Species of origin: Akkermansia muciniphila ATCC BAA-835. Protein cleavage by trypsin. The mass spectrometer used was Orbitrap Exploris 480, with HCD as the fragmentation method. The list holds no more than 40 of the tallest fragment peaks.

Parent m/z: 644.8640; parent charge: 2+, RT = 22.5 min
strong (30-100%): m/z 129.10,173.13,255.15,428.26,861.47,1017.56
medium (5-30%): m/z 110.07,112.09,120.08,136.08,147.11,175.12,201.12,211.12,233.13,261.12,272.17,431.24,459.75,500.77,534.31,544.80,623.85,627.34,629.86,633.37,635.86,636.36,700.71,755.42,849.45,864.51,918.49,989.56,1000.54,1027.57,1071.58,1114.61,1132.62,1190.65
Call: SIARPMVYVPR, 0.99
Elemental formula: C58H97N17O14S
Monoisotopic mass: 1287.7122 Da
Precursor mass error: +1.0 ppm
Share of listed intensity explained: 73%
Cleavages seen: 7 of 10
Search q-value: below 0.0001
Protein: Uncharacterized protein (Amuc_1455, B2UL04)
Position in protein: 255-265
Taxon: Akkermansia muciniphila
Annotation: {"y1": 175.12, "y2": 272.17, "y4": 534.31, "y5": 633.37, "y7": 861.47, "y7^2": 431.24, "y9^2": 544.80, "b2": 201.12, "b4": 428.26, "b7": 755.42, "b8": 918.49, "b8^2": 459.75, "b9": 1017.56, "b10": 1114.61, "y2-NH3": 255.15, "y9-NH3": 1071.58, "b9-NH3^2": 500.77, "a2": 173.13, "a9": 989.56, "p-H2O^2": 635.86, "imm R-NH3": 112.09, "imm Y": 136.08, "p-H2O^2 iso1": 636.36}